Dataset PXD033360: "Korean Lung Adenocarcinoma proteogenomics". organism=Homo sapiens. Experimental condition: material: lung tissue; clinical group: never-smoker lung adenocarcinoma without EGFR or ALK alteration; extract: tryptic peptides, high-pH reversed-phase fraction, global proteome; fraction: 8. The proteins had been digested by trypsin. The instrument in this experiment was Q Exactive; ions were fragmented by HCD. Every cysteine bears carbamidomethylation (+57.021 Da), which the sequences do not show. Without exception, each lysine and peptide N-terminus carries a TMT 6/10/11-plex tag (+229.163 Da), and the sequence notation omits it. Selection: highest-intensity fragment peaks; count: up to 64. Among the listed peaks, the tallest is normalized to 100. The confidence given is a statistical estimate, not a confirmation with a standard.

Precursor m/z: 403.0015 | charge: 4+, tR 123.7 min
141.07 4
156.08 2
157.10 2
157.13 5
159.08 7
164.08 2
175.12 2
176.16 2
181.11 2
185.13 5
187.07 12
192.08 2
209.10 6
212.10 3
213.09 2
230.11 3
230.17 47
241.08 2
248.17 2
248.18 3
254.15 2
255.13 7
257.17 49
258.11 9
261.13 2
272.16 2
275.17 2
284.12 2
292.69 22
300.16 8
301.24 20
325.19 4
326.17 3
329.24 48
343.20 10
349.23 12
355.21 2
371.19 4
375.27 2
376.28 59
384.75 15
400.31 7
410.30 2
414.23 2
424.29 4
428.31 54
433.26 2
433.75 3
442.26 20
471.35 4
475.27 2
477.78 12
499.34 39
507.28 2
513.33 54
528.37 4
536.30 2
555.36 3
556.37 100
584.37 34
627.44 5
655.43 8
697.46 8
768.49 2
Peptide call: ALGSLPSGLAHK
Probability correct: 0.90
Alternatives: none in contention
Formula: C67[13C]8H127N17[15N]2O19
Precursor mass error: +0.3 ppm
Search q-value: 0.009
Protein: Zinc finger protein 648 (ZNF648, Q5T619)
Organism: Homo sapiens
Neutral mass: 1607.977 Da
Residues the ladder does not order: A1-G8
Fragment matches: whole tag = 230.17, y2++ = 257.17, y3++ = 292.69, y4++ = 349.23, y1+ = 376.28, y2+ = 513.33, y3+ = 584.37, y4+ = 697.46